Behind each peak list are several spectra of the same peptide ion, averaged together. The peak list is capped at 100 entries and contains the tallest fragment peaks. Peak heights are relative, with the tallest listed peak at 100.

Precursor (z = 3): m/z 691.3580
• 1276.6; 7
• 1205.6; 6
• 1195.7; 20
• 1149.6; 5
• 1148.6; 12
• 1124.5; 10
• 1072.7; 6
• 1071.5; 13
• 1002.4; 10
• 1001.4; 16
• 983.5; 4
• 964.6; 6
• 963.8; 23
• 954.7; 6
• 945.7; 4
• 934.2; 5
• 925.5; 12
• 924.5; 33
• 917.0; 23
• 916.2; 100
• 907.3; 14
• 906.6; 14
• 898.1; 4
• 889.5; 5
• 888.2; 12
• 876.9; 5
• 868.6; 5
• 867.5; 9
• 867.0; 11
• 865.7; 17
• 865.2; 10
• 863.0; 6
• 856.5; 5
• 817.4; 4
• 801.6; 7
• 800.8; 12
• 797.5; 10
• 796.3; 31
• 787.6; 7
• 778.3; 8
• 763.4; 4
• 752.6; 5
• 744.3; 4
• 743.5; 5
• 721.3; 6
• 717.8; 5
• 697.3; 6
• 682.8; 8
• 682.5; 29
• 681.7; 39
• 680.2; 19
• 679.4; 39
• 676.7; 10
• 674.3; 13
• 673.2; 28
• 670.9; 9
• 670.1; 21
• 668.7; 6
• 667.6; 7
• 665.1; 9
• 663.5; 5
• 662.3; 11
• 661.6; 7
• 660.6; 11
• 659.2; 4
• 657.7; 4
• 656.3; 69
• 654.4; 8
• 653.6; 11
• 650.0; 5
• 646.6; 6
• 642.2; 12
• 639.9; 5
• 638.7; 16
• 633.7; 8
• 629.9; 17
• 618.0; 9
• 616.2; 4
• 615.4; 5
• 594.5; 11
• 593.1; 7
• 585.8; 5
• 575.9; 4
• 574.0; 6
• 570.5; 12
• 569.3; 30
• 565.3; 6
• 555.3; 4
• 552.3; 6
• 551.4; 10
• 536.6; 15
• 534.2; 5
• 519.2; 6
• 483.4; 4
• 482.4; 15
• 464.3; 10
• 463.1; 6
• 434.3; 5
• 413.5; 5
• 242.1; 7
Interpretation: LKTEC(cam)NAALFGAVQSPTHK - almost certain, 99%
Formula: C90H146N26O28S
From protein: Homoisocitrate dehydrogenase (lys12, O14104)
Position in protein: 67-85
Organism: Schizosaccharomyces pombe
Stretches of unproven order: L1-K2, C5-A7, P16-H18
Annotated peaks: {"y4": 482.4, "y5 +S": 569.3, "y6 +Q": 697.3, "y7 +V": 796.3, "y8 +A": 867.5, "y9 +G": 924.5, "y10 +F": 1071.5, "y10++": 536.6, "y15++": 800.8, "y16++ +E": 865.7, "y17++ +T": 916.2, "b2 +LK": 242.1, "b7": 817.4, "b8 +A": 888.2, "b9 +L": 1001.4, "b10 +F": 1148.6, "b11 +G": 1205.6, "b12 +A": 1276.6, "b12++": 638.7, "b14++ +VQ": 752.6, "b18++": 963.8, "y4-H2O": 464.3, "b9-H2O": 983.5, "b11-H2O++": 594.5, "b12-H2O++": 629.9, "b13-H2O++ or y6-H2O": 679.4, "y4 isotope": 483.4, "y8 isotope": 868.6, "y9 isotope": 925.5, "b9 isotope": 1002.4, "y10 isotope": 1072.7, "b10 isotope": 1149.6}

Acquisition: Source species: Schizosaccharomyces pombe. Fragmentation | CID. Fragment m/z values are accurate only to about 0.5.